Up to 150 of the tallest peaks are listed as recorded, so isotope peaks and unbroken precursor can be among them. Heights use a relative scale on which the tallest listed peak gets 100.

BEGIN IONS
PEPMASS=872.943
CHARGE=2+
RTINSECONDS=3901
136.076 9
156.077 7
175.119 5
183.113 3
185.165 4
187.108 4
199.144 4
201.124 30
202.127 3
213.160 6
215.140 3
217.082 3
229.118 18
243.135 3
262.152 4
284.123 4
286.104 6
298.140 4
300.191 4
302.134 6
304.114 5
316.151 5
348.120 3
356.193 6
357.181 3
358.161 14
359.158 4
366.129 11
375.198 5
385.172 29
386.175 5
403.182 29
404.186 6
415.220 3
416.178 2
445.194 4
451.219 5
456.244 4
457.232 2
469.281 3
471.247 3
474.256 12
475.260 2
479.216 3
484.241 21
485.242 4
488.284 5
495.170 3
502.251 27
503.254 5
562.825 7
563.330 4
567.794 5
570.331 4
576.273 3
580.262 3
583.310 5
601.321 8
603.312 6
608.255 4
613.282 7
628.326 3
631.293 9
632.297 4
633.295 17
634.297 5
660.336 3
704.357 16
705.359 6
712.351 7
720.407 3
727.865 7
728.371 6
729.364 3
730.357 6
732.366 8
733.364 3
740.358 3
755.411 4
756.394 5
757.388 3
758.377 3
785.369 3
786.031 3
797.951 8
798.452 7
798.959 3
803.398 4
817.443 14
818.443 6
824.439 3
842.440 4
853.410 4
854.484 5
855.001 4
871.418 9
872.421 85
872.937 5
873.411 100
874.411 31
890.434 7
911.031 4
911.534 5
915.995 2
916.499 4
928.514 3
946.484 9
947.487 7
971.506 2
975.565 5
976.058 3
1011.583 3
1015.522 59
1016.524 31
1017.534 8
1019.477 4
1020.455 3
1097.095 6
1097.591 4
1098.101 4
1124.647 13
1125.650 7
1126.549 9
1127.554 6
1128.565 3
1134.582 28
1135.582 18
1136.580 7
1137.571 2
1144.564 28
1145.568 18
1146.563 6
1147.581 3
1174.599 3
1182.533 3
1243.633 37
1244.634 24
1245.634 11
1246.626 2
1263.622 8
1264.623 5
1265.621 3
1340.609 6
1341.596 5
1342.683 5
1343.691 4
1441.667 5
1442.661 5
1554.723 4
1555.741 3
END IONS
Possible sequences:
1) VSDTVVEPYNATLSIH - almost certain, 99%
PTMs: none
Elemental formula: C77H121N19O27
Calculated mass: 1743.8679 Da
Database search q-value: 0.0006
Taxon: Rattus norvegicus
Observed mass: 1743.871 Da
Residues the ladder does not order: V1-S2, P8-Y9, N10-A11, S14-I15
Annotated peaks:
136.076	immonium Y
156.077	y(1)
183.113	int TV-H2O
187.108	b(2)
199.144	int VV
201.124	int TV
202.127	int TV 13C
215.140	int TL
217.082	int DT
229.118	int VE
284.123	b(3)-H2O
286.104	int SDT-H2O
298.140	int DTV-H2O
300.191	int TVV
302.134	b(3)
304.114	int SDT
316.151	int DTV
356.193	y(3)
385.172	b(4)-H2O
386.175	b(4)-H2O 13C
403.182	b(4)
404.186	b(4) 13C
415.220	int DTVV
451.219	y(8)-NH3++
469.281	y(4)
474.256	a(5)
475.260	a(5) 13C
484.241	b(5)-H2O
485.242	b(5)-H2O 13C
502.251	b(5)
503.254	b(5) 13C
570.331	y(5)
583.310	b(6)-H2O
601.321	b(6)
660.336	int PYNATL
712.351	b(7)-H2O
730.357	b(7)
755.411	y(7)
872.937	precursor++
1015.522	y(9)
1016.524	y(9) 13C
1017.534	y(9) 13C2
1126.549	y(10)-H2O
1127.554	y(10)-H2O 13C
1128.565	y(10)-H2O 13C2
1144.564	y(10)
1145.568	y(10) 13C
1146.563	y(10) 13C2
1243.633	y(11)
1244.634	y(11) 13C
1245.634	y(11) 13C2
1246.626	y(11) 13C3

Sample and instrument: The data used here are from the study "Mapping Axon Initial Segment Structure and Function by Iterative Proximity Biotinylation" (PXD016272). Taxonomy: Rattus norvegicus. The study maps the proteome of the neuronal axon initial segment by proximity biotinylation in cultured rat hippocampal neurons. BirA* was fused to NF186, Ndel1 or Trim46 to target membrane, cytosolic and microtubule compartments, with a non-targeted mutant (NF186 lacking FIGQY) or a reversed fusion orientation as comparison. Biotinylated proteins were captured on streptavidin and quantified by spectral counts. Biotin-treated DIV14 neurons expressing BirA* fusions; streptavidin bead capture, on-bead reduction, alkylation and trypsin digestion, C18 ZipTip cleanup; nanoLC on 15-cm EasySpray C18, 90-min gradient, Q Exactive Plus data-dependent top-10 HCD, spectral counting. The sample: strain: Sprague-Dawley; material: primary hippocampal neurons; extract: streptavidin pull-down of biotinylated proteins. Enzyme used for proteolysis: trypsin. Fragmentation was carried out by HCD.